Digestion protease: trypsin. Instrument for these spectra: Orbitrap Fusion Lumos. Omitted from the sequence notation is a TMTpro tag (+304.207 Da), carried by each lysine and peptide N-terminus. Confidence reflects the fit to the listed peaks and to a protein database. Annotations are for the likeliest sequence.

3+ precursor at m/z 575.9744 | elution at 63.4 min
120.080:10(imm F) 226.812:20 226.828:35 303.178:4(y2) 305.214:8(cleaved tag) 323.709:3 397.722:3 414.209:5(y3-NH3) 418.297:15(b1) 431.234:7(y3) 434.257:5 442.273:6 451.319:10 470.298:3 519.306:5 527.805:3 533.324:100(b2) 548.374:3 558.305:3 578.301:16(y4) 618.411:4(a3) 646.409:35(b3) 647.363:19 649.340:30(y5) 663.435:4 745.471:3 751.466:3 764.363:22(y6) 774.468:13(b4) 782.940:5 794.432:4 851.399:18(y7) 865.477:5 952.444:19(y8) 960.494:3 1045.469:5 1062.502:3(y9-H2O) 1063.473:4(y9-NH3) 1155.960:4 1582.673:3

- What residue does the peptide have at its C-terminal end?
  The residue is arginine (R).

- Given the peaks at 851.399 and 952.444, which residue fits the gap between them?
  The distance between the peaks is 101.045, which fits the residue mass of threonine (T), 101.048.

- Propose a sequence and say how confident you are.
  LDIQTSDAFQQR
ID confidence: 99%

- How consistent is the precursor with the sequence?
  A theoretical m/z of 575.9745 puts the error at -0.3 ppm.

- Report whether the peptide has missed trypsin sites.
  No, none.

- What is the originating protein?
  Peptidase S74 domain-containing protein (Bd2088, Q6MLC4), residues 748 to 759.

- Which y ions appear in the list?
  y2, y3, y4, y5, y6, y7 and y8.